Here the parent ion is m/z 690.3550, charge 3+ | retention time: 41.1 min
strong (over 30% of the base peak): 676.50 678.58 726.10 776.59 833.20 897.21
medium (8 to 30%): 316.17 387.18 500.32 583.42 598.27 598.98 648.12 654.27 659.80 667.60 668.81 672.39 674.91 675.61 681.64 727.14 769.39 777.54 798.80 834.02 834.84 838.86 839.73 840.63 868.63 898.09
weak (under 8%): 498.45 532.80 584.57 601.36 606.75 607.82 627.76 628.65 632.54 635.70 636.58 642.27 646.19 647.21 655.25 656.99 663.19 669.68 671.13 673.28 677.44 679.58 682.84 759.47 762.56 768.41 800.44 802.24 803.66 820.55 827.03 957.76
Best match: EM[Oxidation]GALTVGVVTRPFSFEGR
Match confidence: 0.99
Runners-up: -
Formula: C91H145N25O28S
Theoretical neutral mass: 2068.0412 Da
Mass error: +1.0 ppm
Explained intensity: 43%
Cleavages seen: 8 of 18
Stretches of unproven order: E1-M2, V10-R19
Peak identities: 316.17 -> b3-H2O | 387.18 -> b4-H2O | 598.27 -> y10²⁺ | 601.36 -> b6-H2O | 648.12 -> y11²⁺ | 676.50 -> y12²⁺ | 726.10 -> y13²⁺ | 776.59 -> y14²⁺ | 833.20 -> y15²⁺ | 868.63 -> y16²⁺ | 897.21 -> y17²⁺

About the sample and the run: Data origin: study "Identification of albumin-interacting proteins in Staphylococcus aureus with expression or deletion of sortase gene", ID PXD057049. organism=Staphylococcus aureus. Experimental condition: genotype: wild type; treatment: albumin bait; extract: albumin pull-down. The peptides result from digestion with trypsin. Spectra were acquired by CID fragmentation; the instrument was LTQ Orbitrap Elite. The fragment scans are low resolution (about ±0.5 m/z).